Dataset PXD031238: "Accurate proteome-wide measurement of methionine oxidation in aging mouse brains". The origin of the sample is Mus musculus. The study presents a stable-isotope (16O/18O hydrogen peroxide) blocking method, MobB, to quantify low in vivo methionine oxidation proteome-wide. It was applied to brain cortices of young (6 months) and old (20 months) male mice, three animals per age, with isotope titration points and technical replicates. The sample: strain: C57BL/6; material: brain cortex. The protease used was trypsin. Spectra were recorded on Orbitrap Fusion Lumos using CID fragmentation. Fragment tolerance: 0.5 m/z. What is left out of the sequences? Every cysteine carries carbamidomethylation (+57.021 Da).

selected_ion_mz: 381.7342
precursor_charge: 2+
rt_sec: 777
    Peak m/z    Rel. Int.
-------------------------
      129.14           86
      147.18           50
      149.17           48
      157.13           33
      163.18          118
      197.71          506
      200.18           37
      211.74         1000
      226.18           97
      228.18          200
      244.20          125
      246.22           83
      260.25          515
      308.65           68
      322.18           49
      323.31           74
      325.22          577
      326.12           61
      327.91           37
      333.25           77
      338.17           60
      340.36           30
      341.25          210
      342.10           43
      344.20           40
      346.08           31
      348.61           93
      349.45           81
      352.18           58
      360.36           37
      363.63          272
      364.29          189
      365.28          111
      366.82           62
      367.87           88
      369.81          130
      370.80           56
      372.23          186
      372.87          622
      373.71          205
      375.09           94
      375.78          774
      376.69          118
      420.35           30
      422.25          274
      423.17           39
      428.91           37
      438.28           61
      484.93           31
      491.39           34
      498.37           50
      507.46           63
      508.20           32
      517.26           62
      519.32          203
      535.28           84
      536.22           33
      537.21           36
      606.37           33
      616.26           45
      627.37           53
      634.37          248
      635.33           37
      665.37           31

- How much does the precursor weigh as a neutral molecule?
  (m/z − 1.00728) × 2 = 761.454 Da.

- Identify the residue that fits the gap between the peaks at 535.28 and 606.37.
  For a gap of 71.09, the match is alanine (A), with residue mass 71.04.

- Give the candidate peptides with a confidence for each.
  RAPPPPK
Certainty: very strong

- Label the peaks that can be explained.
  [(129.14, "a1 or y1-H2O"), (147.18, "y1"), (200.18, "a2"), (211.74, "b4²⁺"), (226.18, "y2-H2O"), (228.18, "b2"), (244.20, "y2"), (260.25, "b5²⁺"), (323.31, "y3-H2O"), (325.22, "b3"), (341.25, "y3"), (372.87, "prec-H2O²⁺"), (422.25, "b4"), (423.17, "b4 M+1"), (438.28, "y4"), (519.32, "b5"), (535.28, "y5"), (536.22, "y5 M+1"), (606.37, "y6")]